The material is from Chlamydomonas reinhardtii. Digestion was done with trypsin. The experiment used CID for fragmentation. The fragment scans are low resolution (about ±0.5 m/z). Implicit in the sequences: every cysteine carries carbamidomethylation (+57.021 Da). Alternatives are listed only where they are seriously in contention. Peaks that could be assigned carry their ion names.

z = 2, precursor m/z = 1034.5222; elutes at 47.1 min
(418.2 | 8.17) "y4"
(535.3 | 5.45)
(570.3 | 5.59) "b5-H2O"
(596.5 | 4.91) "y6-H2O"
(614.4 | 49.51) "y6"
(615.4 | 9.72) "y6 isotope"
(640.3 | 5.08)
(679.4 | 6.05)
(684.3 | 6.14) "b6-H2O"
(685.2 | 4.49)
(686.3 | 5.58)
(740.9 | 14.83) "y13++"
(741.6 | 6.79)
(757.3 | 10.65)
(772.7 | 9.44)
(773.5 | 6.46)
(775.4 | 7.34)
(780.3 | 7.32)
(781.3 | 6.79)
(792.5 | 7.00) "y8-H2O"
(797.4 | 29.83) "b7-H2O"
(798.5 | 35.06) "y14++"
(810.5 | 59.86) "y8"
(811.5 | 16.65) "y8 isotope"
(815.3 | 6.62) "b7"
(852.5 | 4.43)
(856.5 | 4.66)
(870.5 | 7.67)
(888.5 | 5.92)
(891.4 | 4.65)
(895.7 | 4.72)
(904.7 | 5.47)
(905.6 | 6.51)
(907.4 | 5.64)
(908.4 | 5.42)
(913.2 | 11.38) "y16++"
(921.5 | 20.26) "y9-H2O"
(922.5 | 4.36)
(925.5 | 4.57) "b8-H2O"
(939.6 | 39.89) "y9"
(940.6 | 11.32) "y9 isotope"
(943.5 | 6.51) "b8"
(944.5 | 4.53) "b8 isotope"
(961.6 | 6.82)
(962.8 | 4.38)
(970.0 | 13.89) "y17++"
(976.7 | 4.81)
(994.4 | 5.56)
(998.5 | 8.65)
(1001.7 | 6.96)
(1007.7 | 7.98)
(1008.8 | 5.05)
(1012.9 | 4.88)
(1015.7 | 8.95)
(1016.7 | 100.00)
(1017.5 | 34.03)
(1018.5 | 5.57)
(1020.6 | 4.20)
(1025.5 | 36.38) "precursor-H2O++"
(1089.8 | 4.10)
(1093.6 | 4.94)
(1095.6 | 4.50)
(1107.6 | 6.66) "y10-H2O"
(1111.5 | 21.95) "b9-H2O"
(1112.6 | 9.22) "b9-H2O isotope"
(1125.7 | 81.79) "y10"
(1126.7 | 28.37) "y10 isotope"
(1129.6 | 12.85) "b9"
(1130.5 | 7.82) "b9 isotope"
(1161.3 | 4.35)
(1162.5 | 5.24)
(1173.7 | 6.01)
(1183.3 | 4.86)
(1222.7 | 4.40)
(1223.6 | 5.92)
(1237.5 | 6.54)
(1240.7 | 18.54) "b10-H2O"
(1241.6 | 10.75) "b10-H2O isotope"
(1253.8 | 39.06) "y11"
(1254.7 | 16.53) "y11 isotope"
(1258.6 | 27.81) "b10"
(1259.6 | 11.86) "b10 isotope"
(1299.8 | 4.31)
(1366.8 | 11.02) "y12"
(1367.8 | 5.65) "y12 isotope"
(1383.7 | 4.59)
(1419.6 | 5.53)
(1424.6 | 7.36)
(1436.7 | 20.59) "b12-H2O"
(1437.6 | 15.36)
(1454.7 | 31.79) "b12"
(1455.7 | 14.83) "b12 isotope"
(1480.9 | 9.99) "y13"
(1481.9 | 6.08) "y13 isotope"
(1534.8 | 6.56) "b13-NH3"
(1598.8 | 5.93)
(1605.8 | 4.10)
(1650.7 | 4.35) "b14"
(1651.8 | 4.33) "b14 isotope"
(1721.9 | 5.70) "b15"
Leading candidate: ENNDDNLKWEPVPVASLK [confident]
Precursor error: +1.2 ppm; Intensity explained: 65%; Backbone bonds with an ion: 12 of 17; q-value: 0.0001; Organism: Chlamydomonas reinhardtii; Observed mass: 2067.030 Da